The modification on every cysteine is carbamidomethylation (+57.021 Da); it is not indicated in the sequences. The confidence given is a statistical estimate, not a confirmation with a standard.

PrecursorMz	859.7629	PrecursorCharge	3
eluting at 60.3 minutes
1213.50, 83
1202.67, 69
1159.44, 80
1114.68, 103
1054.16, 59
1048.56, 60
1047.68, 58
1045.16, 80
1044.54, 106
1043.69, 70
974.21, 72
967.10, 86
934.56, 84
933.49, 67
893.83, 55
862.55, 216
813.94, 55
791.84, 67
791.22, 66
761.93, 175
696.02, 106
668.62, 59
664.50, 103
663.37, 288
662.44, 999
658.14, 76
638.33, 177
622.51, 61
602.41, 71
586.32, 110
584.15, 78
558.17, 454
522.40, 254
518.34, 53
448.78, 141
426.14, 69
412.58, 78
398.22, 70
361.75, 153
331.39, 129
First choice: RGPDQNVEFAVTDTNATVPVQYR
Est. probability: 0.99
Theoretical neutral mass: 2576.2619 Da
Share of listed intensity explained: 57%
Cleavages seen: 11 of 22
Protein match: Cytochrome c-type biogenesis protein CcmE (ccmE, A9W2K2)
Neutral mass: 2576.267 Da
Stretches of unproven order: R1-D4, Q5-N6, V7-E8, D13-T14, T17-V18, P19-R23
Explained peaks: y5 (662.44); b10^2 (558.17); y5 iso1 (663.37); b9^2 (522.40); y7 (862.55); b8^2 (448.78); b10 (1114.68); b11 (1213.50); b12^2 (658.14); b9 (1043.69); b4 (426.14); y8 (933.49); b6 (668.62); y9 (1047.68); b15-18^2 (813.94)

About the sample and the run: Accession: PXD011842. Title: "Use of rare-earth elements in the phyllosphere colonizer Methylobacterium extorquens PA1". The sample was obtained from Methylorubrum extorquens PA1. Experimental condition: strain: PA1; material: bacterial cells. Cleaved with trypsin. The instrument in this experiment was Orbitrap Fusion; ions were fragmented by HCD. MS2 resolution: low (0.5 m/z tolerance).